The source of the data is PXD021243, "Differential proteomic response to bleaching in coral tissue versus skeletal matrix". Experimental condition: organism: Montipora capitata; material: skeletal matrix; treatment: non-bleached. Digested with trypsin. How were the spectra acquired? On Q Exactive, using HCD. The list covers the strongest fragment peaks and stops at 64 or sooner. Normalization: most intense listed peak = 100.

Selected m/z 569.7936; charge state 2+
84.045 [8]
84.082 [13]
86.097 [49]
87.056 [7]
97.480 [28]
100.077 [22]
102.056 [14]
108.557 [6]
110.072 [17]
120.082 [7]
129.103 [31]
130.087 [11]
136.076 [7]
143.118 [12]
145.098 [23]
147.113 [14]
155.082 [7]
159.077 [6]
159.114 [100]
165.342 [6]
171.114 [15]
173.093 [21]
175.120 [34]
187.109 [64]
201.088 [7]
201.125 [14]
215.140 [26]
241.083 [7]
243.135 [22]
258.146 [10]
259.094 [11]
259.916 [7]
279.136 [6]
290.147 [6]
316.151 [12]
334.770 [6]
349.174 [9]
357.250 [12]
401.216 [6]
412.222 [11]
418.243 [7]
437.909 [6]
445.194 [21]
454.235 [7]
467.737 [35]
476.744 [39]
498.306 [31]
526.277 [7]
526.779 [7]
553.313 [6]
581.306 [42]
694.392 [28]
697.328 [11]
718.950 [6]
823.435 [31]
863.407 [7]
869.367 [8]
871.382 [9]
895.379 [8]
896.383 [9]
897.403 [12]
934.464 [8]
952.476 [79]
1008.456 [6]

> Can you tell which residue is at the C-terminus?
R, arginine.

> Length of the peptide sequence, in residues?
A total of 9 residues.

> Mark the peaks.
175.120	y1 +R
290.147	y2 +D
418.243	y3 +K
581.306	y4 +Y
694.392	y5 +I
823.435	y6 +E
412.222	y6 2+
952.476	y7 +E
476.744	y7 2+
526.277	y8 2+ +V
187.109	b2 +SV
316.151	b3 +E
445.194	b4 +E
401.216	y3-NH3
934.464	y7-H2O
467.737	y7-H2O 2+
159.114	a2
215.140	internal EI-CO
241.083	internal EE-H2O
243.135	internal EI
259.094	internal EE
84.045	E-H2O immonium
84.082	K-NH3 immonium
86.097	L/I immonium
102.056	E immonium
136.076	Y immonium
526.779	y8 2+ isotope

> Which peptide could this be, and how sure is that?
SVEEIYKDR (confident, 99%)

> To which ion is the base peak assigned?
The signal at m/z 159.114 is annotated a2: the first 2 residues (SV), charge 1+, minus CO.

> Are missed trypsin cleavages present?
1, on the C-terminal side of K7.

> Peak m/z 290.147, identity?
The identity of the m/z 290.147 peak is y2: the last 2 residues (DR), charge 1+.